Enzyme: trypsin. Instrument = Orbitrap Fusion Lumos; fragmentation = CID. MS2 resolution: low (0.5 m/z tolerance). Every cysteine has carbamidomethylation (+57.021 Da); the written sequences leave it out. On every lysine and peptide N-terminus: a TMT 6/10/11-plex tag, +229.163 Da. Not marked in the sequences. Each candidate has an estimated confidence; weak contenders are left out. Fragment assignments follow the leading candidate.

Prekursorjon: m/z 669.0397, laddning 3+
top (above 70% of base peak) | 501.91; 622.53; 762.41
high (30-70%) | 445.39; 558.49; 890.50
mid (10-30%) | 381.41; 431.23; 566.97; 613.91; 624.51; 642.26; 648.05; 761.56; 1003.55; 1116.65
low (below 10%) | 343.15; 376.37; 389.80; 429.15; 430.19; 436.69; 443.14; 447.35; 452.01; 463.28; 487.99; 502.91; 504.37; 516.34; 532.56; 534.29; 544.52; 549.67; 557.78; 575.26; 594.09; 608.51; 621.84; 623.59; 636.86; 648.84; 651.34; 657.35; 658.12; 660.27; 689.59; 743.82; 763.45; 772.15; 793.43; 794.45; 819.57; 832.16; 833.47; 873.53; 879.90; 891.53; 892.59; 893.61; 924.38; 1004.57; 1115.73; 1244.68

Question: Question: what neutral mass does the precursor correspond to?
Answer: Applying (m/z − 1.00728) × 3 yields 2004.097 Da.

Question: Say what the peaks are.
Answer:
y4 463.28
y5 +A 534.29
y7 +PM 762.41
y8 +Q 890.50
y9 +L 1003.55
y10 +L 1116.65
y11 +Q 1244.68
y15^2+ 832.16
b4 624.51
b5 +H 761.56
b5^2+ 381.41
b6^2+ +Q 445.39
b7^2+ +L 501.91
b8 +L 1115.73
b8^2+ 558.49
b9^2+ +Q 622.53
b12^2+ +PMA 772.15
y5-18 516.34
y7 isotope 763.45
y8 isotope 891.53
y9 isotope 1004.57

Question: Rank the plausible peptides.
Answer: LAPLHQLLQPMAGCAR
Conf.: confident, 99%

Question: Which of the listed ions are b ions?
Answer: b4, b5, b6, b7, b8, b9 and b12.